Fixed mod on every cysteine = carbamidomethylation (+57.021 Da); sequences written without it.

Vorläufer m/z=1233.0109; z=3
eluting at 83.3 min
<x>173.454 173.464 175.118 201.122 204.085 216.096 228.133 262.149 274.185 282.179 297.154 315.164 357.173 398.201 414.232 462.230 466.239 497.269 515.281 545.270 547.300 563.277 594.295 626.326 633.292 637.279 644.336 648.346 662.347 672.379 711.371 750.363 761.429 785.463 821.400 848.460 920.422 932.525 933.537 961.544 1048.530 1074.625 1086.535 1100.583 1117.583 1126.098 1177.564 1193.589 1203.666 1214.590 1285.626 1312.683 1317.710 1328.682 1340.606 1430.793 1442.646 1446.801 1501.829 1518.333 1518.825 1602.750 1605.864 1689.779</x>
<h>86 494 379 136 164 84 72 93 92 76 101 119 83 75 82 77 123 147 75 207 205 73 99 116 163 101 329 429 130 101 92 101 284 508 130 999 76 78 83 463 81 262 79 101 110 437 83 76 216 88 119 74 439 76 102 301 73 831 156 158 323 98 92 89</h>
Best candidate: VTVNTFPPQVHLLPPPSEELALNELLSLTCLVR
Match confidence: secure
Formula: C168H274N42O49S
Mass error: +4.0 ppm
Cleavages seen: 17 of 32
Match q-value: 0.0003
Neutral mass: 3696.011 Da
Order not shown by the fragments: V1-T2, V3-N4, P7-L13, P14-L20, C30-L31
Ions assigned: y1 (175.12); y2 (274.19); y4 (547.30); y5 (648.35); y6 (761.43); y7 (848.46); y8 (961.54); y9 (1074.63); y10 (1203.67); y11 (1317.71); y12 (1430.79); y13 (1501.83); y20^2 (1126.10); y27^2 (1518.33); b2 (201.12); b4 (414.23); b5 (515.28); b6 (662.35); b13 (1446.80); y20-NH3^2 (1117.58); b3-H2O (282.18); b5-H2O (497.27); b6-H2O (644.34); internal NT (216.10); internal QV (228.13); internal TVN-H2O (297.15); internal TVN (315.16); internal LNE (357.17); internal VNTF (462.23); internal PPPSEE (637.28); internal PPQVHL (672.38); y27^2 M+1 (1518.83)

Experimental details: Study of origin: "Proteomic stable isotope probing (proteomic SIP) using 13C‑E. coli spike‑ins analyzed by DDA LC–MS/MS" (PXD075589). Experimental condition: organism: mouse gut microbiome with Escherichia coli spike-in; material: feces peptides spiked with E. coli peptides; treatment: 13C-labeled E. coli peptide spike-in; dose: 50 atom% 13C. For digestion, trypsin was used. For these measurements the instrument was Orbitrap Fusion and fragmentation was done by HCD.